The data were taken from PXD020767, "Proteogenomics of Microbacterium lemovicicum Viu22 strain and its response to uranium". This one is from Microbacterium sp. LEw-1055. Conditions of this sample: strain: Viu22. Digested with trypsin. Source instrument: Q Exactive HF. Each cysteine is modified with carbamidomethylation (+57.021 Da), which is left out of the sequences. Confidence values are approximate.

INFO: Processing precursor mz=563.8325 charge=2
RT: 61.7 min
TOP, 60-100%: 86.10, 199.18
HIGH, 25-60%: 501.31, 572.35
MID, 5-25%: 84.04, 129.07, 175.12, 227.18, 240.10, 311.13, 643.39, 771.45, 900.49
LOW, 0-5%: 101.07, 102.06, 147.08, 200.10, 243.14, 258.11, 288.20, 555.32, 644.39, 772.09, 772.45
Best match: LLEQAAGGVLR (confidence 0.99)
PTMs: none
Cleavages seen: 7 of 10
Observed mass: 1125.650 Da
Order taken from the database: G7-V9
Explained peaks: 175.12: y_1, 288.20: y_2, 501.31: y_5, 572.35: y_6, 643.39: y_7, 771.45: y_8, 900.49: y_9, 227.18: b_2, 555.32: b_5, 199.18: a_2, 129.07: AG internal, 200.10: QA internal, 240.10: EQ-H2O internal, 243.14: LE internal, 258.11: EQ internal, 84.04: imm E-H2O, 86.10: imm L/I, 101.07: imm Q, 102.06: imm E